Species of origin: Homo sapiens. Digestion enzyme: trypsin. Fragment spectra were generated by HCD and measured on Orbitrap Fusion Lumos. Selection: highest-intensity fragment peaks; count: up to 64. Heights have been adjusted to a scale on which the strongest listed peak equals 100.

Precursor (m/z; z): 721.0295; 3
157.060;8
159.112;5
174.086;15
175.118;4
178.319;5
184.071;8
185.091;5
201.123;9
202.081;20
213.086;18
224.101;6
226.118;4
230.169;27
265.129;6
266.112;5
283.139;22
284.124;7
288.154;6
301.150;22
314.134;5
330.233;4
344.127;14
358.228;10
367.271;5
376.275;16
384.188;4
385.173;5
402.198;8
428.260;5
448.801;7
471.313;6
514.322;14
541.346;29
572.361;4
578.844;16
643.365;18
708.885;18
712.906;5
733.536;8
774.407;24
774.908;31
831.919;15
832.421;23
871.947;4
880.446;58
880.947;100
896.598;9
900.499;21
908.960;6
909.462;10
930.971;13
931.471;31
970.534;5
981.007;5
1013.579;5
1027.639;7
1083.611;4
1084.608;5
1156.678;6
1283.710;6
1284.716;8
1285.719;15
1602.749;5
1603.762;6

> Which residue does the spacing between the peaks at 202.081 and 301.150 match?
Observed difference: 99.069. Matching residue: valine (V). Residue mass: 99.068.

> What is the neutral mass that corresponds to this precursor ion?
The neutral mass is 2160.067 Da, from (m/z − 1.00728) × 3.

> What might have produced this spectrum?
NSVTPDMMEEMYK(tmt)K(tmt)
Confidence in the match: 0.99

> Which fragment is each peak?
y1: 376.275
y2: 733.536
y2(2+): 367.271
y3: 896.598
y3(2+): 448.801
y4: 1027.639
y4(2+): 514.322
y5: 1156.678
y5(2+): 578.844
y6: 1285.719
y6(2+): 643.365
y7(2+): 708.885
y8(2+): 774.407
y9(2+): 831.919
y10(2+): 880.446
y11(2+): 930.971
b2: 202.081
b3: 301.150
b4: 402.198
b2-H2O: 184.071
b3-H2O: 283.139
b3-NH3: 284.124
b4-H2O: 384.188
b4-NH3: 385.173
a2: 174.086
internal PD-CO: 185.091
internal VT: 201.123
internal PD: 213.086
internal SVT: 288.154
internal TPD: 314.134
internal PDM: 344.127
cleaved tag: 230.169
y8(2+) M+1: 774.908
y9(2+) M+1: 832.421
y10(2+) M+1: 880.947

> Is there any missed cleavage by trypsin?
1 missed: after K13.